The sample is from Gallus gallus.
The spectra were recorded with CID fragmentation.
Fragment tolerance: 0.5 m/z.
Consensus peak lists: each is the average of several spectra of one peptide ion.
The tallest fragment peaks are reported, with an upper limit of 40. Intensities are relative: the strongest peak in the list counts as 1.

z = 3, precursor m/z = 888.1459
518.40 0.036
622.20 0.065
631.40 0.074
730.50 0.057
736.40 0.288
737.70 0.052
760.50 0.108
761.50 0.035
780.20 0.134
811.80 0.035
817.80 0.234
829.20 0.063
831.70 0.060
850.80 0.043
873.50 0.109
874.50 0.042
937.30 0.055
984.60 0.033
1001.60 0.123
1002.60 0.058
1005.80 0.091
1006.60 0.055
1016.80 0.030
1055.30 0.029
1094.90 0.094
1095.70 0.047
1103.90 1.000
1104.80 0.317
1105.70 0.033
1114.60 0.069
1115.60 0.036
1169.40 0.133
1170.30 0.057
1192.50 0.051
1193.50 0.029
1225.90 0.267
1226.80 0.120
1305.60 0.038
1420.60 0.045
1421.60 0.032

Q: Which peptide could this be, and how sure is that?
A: {"IVLMPVHTDADIDKIQLEIQAGSR": "confident"}

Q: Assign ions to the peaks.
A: y5 (518.40); y6 (631.40); y20 3+ or y13 2+ (736.40); y7 (760.50); y7 iso1 (761.50); y21 3+ (780.20); y22 3+ (817.80); y15 2+ (829.20); b15 2+ (831.70); y8 (873.50); y8 iso1 (874.50); y17 2+ (937.30); y9-NH3 (984.60); y9 (1001.60); y9 iso1 (1002.60); y18 2+ (1005.80); b9 (1006.60); b18 2+ (1016.80); y19 2+ (1055.30); y20-H2O 2+ (1094.90); y20 2+ (1103.90); y10 (1114.60); y10 iso1 (1115.60); y21 2+ (1169.40); y22 2+ (1225.90); b12 (1305.60)